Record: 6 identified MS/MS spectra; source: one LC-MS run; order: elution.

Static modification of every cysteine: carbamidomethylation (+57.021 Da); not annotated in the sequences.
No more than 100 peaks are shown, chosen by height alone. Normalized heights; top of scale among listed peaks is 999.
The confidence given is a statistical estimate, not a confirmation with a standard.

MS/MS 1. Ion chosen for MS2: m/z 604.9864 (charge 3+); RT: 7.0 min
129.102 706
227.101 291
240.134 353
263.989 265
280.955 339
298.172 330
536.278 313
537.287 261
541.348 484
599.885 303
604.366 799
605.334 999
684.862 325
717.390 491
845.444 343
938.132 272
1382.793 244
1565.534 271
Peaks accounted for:
- y6, 717.39
- y7, 845.44
- y9++, 536.28
- y12++, 684.86
- y1-H2O, 129.10
Suggested sequence: TSQKPVTPEQGEEVRK (90%)
Theoretical neutral mass: 1811.9377 Da | Residues the ladder does not order: T1-K4, P5-T7, P8-E9, G11-K16

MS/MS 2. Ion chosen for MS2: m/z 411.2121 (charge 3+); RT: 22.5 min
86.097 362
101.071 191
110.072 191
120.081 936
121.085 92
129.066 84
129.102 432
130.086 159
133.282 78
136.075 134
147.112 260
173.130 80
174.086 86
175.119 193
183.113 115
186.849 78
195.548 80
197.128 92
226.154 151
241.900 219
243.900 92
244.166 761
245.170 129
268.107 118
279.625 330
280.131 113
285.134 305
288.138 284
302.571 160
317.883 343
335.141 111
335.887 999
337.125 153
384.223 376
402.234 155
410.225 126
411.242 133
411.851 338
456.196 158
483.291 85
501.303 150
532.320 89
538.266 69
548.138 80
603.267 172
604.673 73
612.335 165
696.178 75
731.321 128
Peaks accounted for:
- y1, 147.11
- y2, 244.17
- y4, 402.23
- y5, 501.30
- b2, 285.13
- b4, 456.20
- b5, 603.27
- b6, 731.32
- y1-H2O, 129.10
- y1-NH3, 130.09
- y2-H2O, 226.15
- y4-H2O, 384.22
- y5-H2O, 483.29
- y6-NH3, 612.34
- imm Q, 101.07
- imm H, 110.07
- imm F, 120.08
- imm F iso1, 121.09
- y2 iso1, 245.17
Suggested sequence: FHNGFQVGTPK (99%)
Theoretical neutral mass: 1230.6146 Da | Residues the ladder does not order: F1-H2, N3-G4, G8-T9

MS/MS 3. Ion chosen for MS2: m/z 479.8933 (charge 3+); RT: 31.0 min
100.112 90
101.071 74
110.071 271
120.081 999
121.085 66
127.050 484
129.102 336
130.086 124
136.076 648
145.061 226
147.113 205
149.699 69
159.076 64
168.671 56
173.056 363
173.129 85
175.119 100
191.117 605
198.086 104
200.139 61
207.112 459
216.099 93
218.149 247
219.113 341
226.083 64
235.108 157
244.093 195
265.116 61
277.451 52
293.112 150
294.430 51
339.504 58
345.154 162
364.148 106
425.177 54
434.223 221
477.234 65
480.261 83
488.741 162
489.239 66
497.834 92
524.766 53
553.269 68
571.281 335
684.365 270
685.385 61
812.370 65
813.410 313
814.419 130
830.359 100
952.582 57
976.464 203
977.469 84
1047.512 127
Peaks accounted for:
- y1, 147.11
- y2, 218.15
- y4, 434.22
- y5, 571.28
- y6, 684.37
- y7, 813.41
- y8, 976.46
- y8++, 488.74
- y9, 1047.51
- b2, 173.06
- b3, 244.09
- y1-H2O, 129.10
- y1-NH3, 130.09
- y2-H2O, 200.14
- y5-H2O, 553.27
- b3-H2O, 226.08
- a2, 145.06
- a3, 216.10
- AF-CO internal, 191.12
- AY-CO internal, 207.11
- AF internal, 219.11
- AY internal, 235.11
- YE-CO internal, 265.12
- YE internal, 293.11
- AYE internal, 364.15
- HSEA internal, 425.18
- AYEI internal, 477.23
- imm H, 110.07
- imm F, 120.08
- imm Y, 136.08
- imm F iso1, 121.09
- y8++ iso1, 489.24
- y7 iso1, 814.42
- y8 iso1, 977.47
Suggested sequence: GDAFAYEIHSEAK (99%)
Theoretical neutral mass: 1436.6572 Da | Residues the ladder does not order: G1-D2, S10-E11

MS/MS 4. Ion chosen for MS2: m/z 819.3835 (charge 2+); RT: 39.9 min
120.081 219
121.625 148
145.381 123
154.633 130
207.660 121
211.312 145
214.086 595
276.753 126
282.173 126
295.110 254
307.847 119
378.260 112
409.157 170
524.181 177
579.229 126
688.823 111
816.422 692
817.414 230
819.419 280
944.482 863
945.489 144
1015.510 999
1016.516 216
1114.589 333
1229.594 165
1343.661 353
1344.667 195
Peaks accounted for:
- y8, 816.42
- y10, 944.48
- y11, 1015.51
- y12, 1114.59
- y13, 1229.59
- y14, 1343.66
- b2, 295.11
- b3, 409.16
- b4, 524.18
- imm F, 120.08
- y10 iso1, 945.49
- y11 iso1, 1016.52
- y14 iso1, 1344.67
Suggested sequence: FM[Oxidation]NDVAGAPELGTSGR (90%)
Theoretical neutral mass: 1636.7515 Da | Residues the ladder does not order: F1-M2, G7-A8, P9-R16

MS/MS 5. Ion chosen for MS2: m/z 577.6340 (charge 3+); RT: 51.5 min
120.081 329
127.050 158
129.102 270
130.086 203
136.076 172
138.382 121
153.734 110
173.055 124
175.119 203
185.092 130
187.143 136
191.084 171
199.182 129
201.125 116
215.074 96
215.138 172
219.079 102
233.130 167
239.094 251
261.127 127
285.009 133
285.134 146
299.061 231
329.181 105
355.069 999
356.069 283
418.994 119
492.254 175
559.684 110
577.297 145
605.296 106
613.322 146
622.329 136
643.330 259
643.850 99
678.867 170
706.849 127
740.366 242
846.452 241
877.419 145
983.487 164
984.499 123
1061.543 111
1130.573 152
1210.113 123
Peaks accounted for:
- y7, 846.45
- y8, 983.49
- y8++, 492.25
- y9, 1130.57
- y10++, 622.33
- y11++, 678.87
- b2, 173.06
- y1-H2O, 129.10
- y1-NH3, 130.09
- y10-H2O++, 613.32
- TNL internal, 329.18
- imm F, 120.08
Suggested sequence: GDTTLIFHTNLFSHK (90%)
Theoretical neutral mass: 1729.8788 Da | Residues the ladder does not order: G1-D2, T9-K15

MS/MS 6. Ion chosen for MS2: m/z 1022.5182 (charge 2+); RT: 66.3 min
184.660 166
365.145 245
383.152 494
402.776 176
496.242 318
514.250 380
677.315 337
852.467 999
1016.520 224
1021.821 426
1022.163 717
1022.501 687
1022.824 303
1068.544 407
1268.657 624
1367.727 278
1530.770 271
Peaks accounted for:
- y8, 852.47
- y10, 1068.54
- y12, 1268.66
- y13, 1367.73
- b5, 514.25
- b6, 677.32
- b4-H2O, 383.15
- b5-H2O, 496.24
Suggested sequence: [Gln->pyro-Glu]-QTSTLYVTVTDPSHTVVGR (90%)
Theoretical neutral mass: 2043.0273 Da | Residues the ladder does not order: Q1-L5, T8-V9, T10-D11, P12-R19

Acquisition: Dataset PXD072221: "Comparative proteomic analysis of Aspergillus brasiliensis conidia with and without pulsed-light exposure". This one is from Aspergillus brasiliensis CBS 101740. Proteins briefly migrated in SDS-PAGE, excised as a single band, cysteines alkylated, trypsin digested; label-free LC-MS/MS on a Q Exactive HF. Experimental condition: strain: CBS 101740; material: conidia; treatment: pulsed light; dose: 1.24 J/cm2. Protease: trypsin. Spectra from Q Exactive HF.